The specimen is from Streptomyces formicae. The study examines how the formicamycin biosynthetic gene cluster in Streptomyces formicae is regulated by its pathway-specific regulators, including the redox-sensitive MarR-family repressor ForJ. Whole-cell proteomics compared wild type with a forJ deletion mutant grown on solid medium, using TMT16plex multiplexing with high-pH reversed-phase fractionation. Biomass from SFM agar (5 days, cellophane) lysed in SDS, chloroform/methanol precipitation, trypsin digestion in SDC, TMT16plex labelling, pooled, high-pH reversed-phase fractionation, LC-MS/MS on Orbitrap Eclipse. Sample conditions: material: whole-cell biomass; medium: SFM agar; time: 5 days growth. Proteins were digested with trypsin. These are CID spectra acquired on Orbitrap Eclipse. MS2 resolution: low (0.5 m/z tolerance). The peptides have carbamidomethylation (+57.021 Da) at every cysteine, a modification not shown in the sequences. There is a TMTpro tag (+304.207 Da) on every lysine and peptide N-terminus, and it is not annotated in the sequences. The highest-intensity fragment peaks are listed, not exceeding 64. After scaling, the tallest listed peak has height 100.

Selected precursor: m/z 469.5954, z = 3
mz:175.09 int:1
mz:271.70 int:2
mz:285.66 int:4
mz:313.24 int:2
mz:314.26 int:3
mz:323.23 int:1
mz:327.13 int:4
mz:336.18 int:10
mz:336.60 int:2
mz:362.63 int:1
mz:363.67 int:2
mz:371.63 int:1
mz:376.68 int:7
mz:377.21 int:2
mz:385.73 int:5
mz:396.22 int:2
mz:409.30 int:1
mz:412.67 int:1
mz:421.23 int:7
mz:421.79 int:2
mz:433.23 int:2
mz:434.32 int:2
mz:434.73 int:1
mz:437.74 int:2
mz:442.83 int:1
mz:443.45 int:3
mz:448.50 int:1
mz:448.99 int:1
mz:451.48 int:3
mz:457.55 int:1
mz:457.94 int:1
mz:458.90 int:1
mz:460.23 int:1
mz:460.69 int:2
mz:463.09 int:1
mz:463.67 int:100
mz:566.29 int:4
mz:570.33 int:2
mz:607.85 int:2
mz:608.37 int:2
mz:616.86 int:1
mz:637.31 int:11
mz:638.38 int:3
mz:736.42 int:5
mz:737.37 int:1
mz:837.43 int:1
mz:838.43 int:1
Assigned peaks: y4 = 566.29, y5 = 637.31, y6 = 736.42, b2 = 433.23, b3^2+ = 285.66, b4^2+ = 336.18, b5^2+ = 385.73, b6^2+ = 421.23, b5-H2O^2+ = 376.68, b9-H2O^2+ = 607.85, prec-H2O^3+ = 463.67, y5 isotope = 638.38, y6 isotope = 737.37
Proposed peptides:
1. AGHTVAVYER (99%)
Modifications: only the fixed ones
Theoretical neutral mass: 1405.7639 Da
Intensity explained: 74%
Neutral mass: 1405.764 Da
Order not fixed by the main ion series: A1-G2, V7-R10